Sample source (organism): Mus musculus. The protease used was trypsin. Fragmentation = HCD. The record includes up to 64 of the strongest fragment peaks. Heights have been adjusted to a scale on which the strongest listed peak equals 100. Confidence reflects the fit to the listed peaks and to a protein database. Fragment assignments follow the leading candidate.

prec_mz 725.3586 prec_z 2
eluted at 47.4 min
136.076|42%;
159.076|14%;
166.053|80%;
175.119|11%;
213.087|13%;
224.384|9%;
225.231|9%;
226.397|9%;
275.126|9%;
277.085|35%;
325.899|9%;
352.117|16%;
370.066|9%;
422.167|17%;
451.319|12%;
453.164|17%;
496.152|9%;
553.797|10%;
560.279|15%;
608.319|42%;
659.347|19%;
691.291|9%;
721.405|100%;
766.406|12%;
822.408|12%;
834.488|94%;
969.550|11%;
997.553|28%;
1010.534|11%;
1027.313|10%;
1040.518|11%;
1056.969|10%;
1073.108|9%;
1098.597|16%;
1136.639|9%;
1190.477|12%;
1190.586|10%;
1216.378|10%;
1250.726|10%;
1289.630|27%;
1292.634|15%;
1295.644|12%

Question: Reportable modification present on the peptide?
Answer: Yes. Reportable: a TMTpro tag on the N-terminus and oxidation on M10.

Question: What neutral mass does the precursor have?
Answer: Using (m/z − 1.00728) × 2, the mass is 1448.703 Da.

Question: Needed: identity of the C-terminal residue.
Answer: Methionine, i.e. M.

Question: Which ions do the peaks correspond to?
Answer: 166.05: y1 +M[Oxidation], 352.12: y3 +GE, 453.16: y4 +T, 608.32: b3 +[TMTpro]-SSE, 721.41: b4 +L, 834.49: b5 +I, 997.55: b6 +Y, 1098.60: b7 +T, 277.09: y2-18, 969.55: a6, 159.08: int TG, 136.08: imm(Y)

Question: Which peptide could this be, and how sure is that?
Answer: [TMTpro]-SSELIYTGEM[Oxidation], probability 99%

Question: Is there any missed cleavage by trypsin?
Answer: The peptide contains none.